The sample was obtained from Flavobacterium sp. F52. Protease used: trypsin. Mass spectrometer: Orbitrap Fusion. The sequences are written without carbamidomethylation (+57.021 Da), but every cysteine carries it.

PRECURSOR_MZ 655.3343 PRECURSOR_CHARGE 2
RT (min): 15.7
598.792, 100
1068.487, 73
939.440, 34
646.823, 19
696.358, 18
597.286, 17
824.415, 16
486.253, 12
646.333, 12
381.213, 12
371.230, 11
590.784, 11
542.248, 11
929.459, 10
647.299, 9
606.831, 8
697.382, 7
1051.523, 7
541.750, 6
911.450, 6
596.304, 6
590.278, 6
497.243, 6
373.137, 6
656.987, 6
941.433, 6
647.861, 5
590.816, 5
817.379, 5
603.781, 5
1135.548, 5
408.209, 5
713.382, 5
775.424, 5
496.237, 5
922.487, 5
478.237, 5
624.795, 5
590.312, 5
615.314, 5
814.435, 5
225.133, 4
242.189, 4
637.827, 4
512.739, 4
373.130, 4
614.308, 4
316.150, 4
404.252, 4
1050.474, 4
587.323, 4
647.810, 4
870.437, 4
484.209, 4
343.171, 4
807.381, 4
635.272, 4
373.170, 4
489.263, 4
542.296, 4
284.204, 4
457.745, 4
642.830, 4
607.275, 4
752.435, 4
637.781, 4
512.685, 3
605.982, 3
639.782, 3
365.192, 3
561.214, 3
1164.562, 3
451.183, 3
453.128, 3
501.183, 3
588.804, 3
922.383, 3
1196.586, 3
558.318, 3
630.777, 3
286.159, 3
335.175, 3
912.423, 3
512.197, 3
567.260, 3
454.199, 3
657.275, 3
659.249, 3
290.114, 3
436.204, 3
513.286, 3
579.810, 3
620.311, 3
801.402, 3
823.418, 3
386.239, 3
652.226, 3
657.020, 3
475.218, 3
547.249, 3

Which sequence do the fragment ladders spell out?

The precursor is at m/z 655.3343, its charge is 2+, and its neutral mass is 1308.654 Da.

With water plus a proton (19.018) as the starting point, the y ladder from the C-terminus reads:
y? 381.213: +362.195 = a stretch of undetermined residues
y? 496.237: +115.024 = D
y? 597.286: +101.049 = T
y? 696.358: +99.072 = V
y? 824.415: +128.057 = Q
y? 939.440: +115.025 = D
y? 1068.487: +129.047 = E
y? 1196.586: +128.099 = K
Gap from the last y ion to MH+: 113.08 = L/I

b series, N-terminal residue first, counted from a proton (1.007):
b2 242.189: +241.182 = possibly K + L/I (order not shown)
b3 371.230: +129.041 = E
b4 486.253: +115.023 = D
b5 614.308: +128.055 = Q
b6 713.382: +99.074 = V
b7 814.435: +101.053 = T
b8 929.459: +115.024 = D
From the final b ion to the full peptide (MH+, water subtracted): 362.19 = a stretch of undetermined residues

That gives LKEDQVTD<gap 362.195>; these steps do not settle the rest. L is written for L/I.

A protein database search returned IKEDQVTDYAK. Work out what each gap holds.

362.195 Da is YAK, whose residues add up to 362.195.
Peptide mass: 1308.656 Da (calculated).

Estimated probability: 99%
Explained peaks: 381.21 [y3]; 496.24 [y4]; 597.29 [y5]; 696.36 [y6]; 824.42 [y7]; 939.44 [y8]; 1068.49 [y9]; 1196.59 [y10]; 598.79 [y10²⁺]; 242.19 [b2]; 371.23 [b3]; 486.25 [b4]; 614.31 [b5]; 713.38 [b6]; 814.44 [b7]; 929.46 [b8]; 478.24 [y4-H2O]; 807.38 [y7-NH3]; 1050.47 [y9-H2O]; 590.28 [y10-NH3²⁺]; 596.30 [b5-H2O]; 911.45 [b8-H2O]; 912.42 [b8-NH3]; 646.33 [prec-H2O²⁺]; 646.82 [prec-NH3²⁺]; 316.15 [internal VTD]; 373.14 [internal EDQ]; 373.17 [internal KED]; 451.18 [internal TDYA]